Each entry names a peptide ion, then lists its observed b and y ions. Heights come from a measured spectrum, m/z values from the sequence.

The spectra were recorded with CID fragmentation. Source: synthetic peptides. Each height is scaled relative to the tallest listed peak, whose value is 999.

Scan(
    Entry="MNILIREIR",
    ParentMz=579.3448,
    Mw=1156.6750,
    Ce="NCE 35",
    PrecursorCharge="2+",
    x=[175.119, 246.091, 288.203, 359.175, 400.261, 417.246, 435.747, 456.803, 472.259, 492.289, 513.825, 573.347, 686.431, 741.444, 799.515, 870.487, 983.571],
    abundance=[90, 90, 799, 70, 30, 90, 10, 30, 40, 10, 40, 30, 20, 90, 20, 999, 180],
    annotation=["y1", "b2", "y2", "b3", "y6^2+", "y3", "b7^2+", "y7^2+", "b4", "b8^2+", "y8^2+", "y4", "y5", "b6", "y6", "b7", "b8"]
)

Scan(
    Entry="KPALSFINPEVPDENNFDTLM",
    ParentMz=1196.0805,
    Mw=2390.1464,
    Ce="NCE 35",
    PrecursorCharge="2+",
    x=[410.276, 479.217, 497.308, 626.285, 644.377, 647.364, 704.877, 740.328, 757.461, 769.398, 826.420, 854.371, 871.504, 883.441, 956.976, 968.556, 983.414, 1014.489, 1065.013, 1097.599, 1098.441, 1121.555, 1196.667, 1293.720, 1294.562, 1408.747, 1423.605, 1520.657, 1537.790, 1634.700, 1651.833, 1747.784, 1765.875, 1894.853, 1912.944, 1981.885],
    abundance=[40, 10, 30, 30, 100, 20, 50, 30, 470, 80, 30, 200, 999, 30, 50, 60, 90, 210, 150, 360, 270, 829, 110, 30, 250, 110, 20, 799, 100, 230, 50, 30, 50, 10, 20, 20],
    annotation=["b4", "y4", "b5", "y5", "b6", "b12^2+", "b13^2+", "y6", "b7", "b14^2+", "b15^2+", "y7", "b8", "b16^2+", "b17^2+", "b9", "y8", "b18^2+", "b19^2+", "b10", "y9", "b20^2+", "b11", "b12", "y11", "b13", "y12", "y13", "b14", "y14", "b15", "y15", "b16", "y16", "b17", "y17"]
)

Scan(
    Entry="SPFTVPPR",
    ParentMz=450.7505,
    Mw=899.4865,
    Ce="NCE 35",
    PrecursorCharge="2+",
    x=[175.119, 185.092, 234.650, 272.172, 332.160, 358.708, 369.224, 407.235, 433.208, 468.293, 532.277, 569.341, 716.409],
    abundance=[30, 100, 40, 30, 140, 270, 999, 160, 240, 340, 300, 350, 240],
    annotation=["y1", "b2", "y4^2+", "y2", "b3", "y6^2+", "y3", "y7^2+", "b4", "y4", "b5", "y5", "y6"]
)

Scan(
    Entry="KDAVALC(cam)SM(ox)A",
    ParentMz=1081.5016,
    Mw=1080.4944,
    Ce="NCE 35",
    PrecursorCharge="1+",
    x=[315.166, 324.122, 414.235, 484.153, 485.272, 597.237, 598.356, 668.274, 758.387, 767.343, 838.380, 845.419, 953.407, 992.454],
    abundance=[20, 40, 70, 160, 250, 210, 999, 270, 989, 110, 270, 729, 100, 689],
    annotation=["b3", "y3", "b4", "y4", "b5", "y5", "b6", "y6", "b7", "y7", "y8", "b8", "y9", "b9"]
)

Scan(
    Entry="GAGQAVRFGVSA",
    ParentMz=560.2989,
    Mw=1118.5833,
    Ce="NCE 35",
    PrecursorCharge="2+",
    x=[177.087, 186.087, 276.155, 314.146, 318.677, 320.680, 333.177, 368.211, 385.183, 403.730, 422.725, 467.759, 472.259, 480.245, 484.251, 496.270, 515.775, 531.788, 636.346, 640.353, 735.415, 787.421, 806.452, 844.442, 934.510, 943.511, 991.532],
    abundance=[190, 40, 50, 70, 50, 10, 40, 70, 120, 10, 140, 110, 619, 320, 270, 290, 999, 80, 529, 390, 350, 180, 340, 180, 10, 939, 20],
    annotation=["y2", "b3", "y3", "b4", "y6^2+", "b7^2+", "y4", "y7^2+", "b5", "y8^2+", "b9^2+", "y9^2+", "b10^2+", "y5", "b6", "y10^2+", "b11^2+", "y11^2+", "y6", "b7", "y7", "b8", "y8", "b9", "y9", "b10", "y10"]
)

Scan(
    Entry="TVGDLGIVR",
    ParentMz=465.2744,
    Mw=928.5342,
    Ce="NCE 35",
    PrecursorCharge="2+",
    x=[175.119, 201.123, 258.145, 274.187, 373.172, 387.271, 414.751, 444.293, 486.256, 557.377, 656.361, 672.404, 729.425, 755.430],
    abundance=[20, 260, 10, 40, 40, 20, 20, 160, 50, 70, 20, 20, 999, 10],
    annotation=["y1", "b2", "b3", "y2", "b4", "y3", "y8^2+", "y4", "b5", "y5", "b7", "y6", "y7", "b8"]
)

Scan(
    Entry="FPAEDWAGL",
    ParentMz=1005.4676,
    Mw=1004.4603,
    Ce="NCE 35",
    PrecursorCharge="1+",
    x=[316.166, 445.208, 446.240, 560.235, 561.267, 690.309, 746.314, 761.346, 817.352, 858.399, 874.373],
    abundance=[40, 150, 30, 450, 30, 50, 440, 30, 999, 180, 270],
    annotation=["b3", "b4", "y4", "b5", "y5", "y6", "b6", "y7", "b7", "y8", "b8"]
)

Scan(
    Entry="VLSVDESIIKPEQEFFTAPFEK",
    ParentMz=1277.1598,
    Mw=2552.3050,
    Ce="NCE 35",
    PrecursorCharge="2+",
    x=[423.224, 514.287, 520.277, 591.314, 692.361, 730.362, 799.398, 839.430, 843.446, 855.940, 912.483, 956.530, 986.498, 1020.520, 1078.033, 1084.625, 1115.541, 1127.568, 1171.083, 1181.678, 1204.107, 1227.626, 1243.599, 1310.720, 1372.642, 1469.695, 1567.821, 1597.790, 1710.874, 1714.890, 1823.958, 1861.958, 1910.990, 1963.006],
    abundance=[20, 20, 280, 70, 80, 20, 20, 90, 50, 10, 10, 120, 90, 190, 170, 20, 40, 30, 120, 20, 10, 30, 60, 30, 30, 999, 30, 360, 190, 30, 40, 40, 30, 40],
    annotation=["y3", "b5", "y4", "y5", "y6", "b7", "y13^2+", "y7", "b8", "y14^2+", "y15^2+", "b9", "y8", "y17^2+", "y18^2+", "b10", "y9", "y19^2+", "y20^2+", "b11", "b21^2+", "y21^2+", "y10", "b12", "y11", "y12", "b14", "y13", "y14", "b15", "y15", "b16", "y16", "b17"]
)

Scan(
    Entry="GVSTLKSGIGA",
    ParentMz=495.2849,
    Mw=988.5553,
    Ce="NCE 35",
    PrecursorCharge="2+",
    x=[147.076, 157.097, 244.129, 260.160, 317.182, 345.177, 404.214, 417.240, 422.250, 450.761, 458.261, 532.309, 586.356, 645.393, 673.388, 730.409, 746.441, 833.473, 843.493],
    abundance=[89, 155, 111, 22, 22, 67, 178, 688, 200, 155, 422, 999, 67, 488, 44, 44, 289, 821, 466],
    annotation=["y2", "b2", "b3", "y3", "y4", "b4", "y5", "y9^2+", "b9^2+", "b10^2+", "b5", "y6", "b6", "y7", "b7", "b8", "y8", "y9", "b9"]
)